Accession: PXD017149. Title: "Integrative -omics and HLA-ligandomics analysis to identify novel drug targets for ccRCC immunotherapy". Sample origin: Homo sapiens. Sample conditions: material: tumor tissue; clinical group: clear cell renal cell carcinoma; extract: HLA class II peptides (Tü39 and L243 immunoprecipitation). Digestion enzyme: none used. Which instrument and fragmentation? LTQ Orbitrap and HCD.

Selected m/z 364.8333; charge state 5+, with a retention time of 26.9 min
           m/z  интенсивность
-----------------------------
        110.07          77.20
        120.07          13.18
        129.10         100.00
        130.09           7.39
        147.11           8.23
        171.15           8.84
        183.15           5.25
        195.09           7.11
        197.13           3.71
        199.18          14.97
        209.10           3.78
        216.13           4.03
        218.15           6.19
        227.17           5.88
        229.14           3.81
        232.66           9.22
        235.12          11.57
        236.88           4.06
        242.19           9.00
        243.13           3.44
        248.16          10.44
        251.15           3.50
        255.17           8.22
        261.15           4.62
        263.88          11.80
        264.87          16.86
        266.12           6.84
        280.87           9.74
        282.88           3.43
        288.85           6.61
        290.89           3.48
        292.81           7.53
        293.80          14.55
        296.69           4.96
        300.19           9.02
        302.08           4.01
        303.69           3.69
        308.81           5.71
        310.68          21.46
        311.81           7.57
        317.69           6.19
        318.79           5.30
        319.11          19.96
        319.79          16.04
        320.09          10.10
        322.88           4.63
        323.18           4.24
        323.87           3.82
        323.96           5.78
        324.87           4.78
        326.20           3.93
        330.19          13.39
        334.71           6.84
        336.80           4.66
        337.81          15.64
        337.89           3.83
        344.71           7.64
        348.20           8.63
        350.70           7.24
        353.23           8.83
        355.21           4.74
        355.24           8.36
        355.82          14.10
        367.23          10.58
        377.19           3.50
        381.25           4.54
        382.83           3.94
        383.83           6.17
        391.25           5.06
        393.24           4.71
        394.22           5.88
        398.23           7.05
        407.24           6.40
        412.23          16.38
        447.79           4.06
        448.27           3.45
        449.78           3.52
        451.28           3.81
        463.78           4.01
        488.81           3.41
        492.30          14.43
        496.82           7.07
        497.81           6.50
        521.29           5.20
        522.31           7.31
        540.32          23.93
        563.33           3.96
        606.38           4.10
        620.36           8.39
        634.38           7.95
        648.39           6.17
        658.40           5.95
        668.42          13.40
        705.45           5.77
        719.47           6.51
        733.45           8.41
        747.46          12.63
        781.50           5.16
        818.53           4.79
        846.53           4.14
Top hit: HPLHSKIIIIKKGHAK
Confidence in the match: secure
Error: -0.4 ppm
Bond coverage: 13 of 15
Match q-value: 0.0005
From protein: Insulin-like growth factor-binding protein 3 (IGFBP3, P17936)
Protein's organism: Homo sapiens
Neutral mass: 1819.130 Da
Residues whose order the peaks leave open: H1-P2, S5-K6
Matched peaks: 110.07 [immonium H], 129.10 [y1-18], 130.09 [y1-17], 147.11 [y1], 218.15 [y2], 235.12 [b2], 243.13 [b4^2+], 266.12 [internal-GHA], 323.18 [internal-KGH], 326.20 [y6-17^2+], 330.19 [b3-18], 334.71 [y6^2+], 348.20 [b3], 350.70 [b6^2+], 355.21 [y3], 391.25 [y7^2+], 394.22 [y4-18], 398.23 [b7-18^2+], 407.24 [b7^2+], 412.23 [y4], 447.79 [y8^2+], 451.28 [internal-KKGH], 463.78 [b8^2+], 540.32 [y5], 563.33 [internal-PLHSK], 668.42 [y6], 781.50 [y7]